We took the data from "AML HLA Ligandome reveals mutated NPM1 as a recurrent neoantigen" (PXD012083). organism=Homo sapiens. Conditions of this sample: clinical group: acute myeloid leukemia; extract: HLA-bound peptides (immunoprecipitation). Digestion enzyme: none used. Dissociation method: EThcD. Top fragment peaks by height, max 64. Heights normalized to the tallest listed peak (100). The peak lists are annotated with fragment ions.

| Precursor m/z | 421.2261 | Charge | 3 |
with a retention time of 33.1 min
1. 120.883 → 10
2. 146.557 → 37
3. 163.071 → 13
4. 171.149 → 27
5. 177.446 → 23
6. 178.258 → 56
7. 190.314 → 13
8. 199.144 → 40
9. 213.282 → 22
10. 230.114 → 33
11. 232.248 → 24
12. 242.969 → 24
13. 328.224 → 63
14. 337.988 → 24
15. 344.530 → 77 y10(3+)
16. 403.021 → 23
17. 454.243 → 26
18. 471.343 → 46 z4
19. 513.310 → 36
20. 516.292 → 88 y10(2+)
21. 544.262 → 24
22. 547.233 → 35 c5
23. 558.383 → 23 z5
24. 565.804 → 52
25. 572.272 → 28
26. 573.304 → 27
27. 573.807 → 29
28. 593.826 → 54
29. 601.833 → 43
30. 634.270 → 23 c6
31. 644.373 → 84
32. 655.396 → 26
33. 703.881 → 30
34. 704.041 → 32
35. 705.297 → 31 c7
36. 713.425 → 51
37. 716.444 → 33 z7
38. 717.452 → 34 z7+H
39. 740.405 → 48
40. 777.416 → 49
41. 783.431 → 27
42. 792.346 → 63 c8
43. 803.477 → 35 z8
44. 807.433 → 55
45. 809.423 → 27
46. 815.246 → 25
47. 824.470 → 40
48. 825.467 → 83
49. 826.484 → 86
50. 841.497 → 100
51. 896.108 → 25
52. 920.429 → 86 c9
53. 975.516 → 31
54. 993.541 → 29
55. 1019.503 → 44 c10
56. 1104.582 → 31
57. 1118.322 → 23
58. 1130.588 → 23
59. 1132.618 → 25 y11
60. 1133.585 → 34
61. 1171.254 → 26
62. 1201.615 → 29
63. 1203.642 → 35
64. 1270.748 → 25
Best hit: ETPDSSASKVLK
Confidence: 99%
Modified residues: none
Intensity explained: 26%
Cleavages seen: 9 of 11
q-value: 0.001